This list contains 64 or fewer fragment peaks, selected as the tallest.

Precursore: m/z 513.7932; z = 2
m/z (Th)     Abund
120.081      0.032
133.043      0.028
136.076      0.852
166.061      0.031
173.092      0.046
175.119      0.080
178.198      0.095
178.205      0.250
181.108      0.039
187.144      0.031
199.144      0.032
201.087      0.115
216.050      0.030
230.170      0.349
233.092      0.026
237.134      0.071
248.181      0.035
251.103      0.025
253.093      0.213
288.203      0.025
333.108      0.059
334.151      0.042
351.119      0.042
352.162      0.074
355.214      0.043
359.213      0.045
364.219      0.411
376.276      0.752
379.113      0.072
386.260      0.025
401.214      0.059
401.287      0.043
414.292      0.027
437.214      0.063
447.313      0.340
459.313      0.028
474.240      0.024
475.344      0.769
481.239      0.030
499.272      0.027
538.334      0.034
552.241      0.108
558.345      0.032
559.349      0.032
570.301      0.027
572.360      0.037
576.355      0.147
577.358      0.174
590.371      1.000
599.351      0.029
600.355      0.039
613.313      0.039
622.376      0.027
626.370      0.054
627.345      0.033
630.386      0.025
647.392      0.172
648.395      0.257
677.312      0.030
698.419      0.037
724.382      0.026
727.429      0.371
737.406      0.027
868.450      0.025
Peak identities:
y1: 376.276
y2: 475.344
y3: 590.371
y4: 727.429
y4 2+: 364.219
b2: 201.087
b4: 437.214
b5: 552.241
y3-H2O: 572.360
y4-H2O 2+: 355.214
a2: 173.092
int(VH): 237.134
int(HD): 253.093
int(VHD): 352.162
tag ion: 230.170
Candidates, best first:
1. EAVHDVK[TMT6plex]: leaning
2. EAHVDVK[TMT6plex]: doubtful
The order of two neighbouring residues is in doubt.
Observed mass: 1025.572 Da

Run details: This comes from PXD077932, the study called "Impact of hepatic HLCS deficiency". Sample: Mus musculus. Enzyme: trypsin. Fragment spectra were generated by HCD and measured on Orbitrap Fusion Lumos.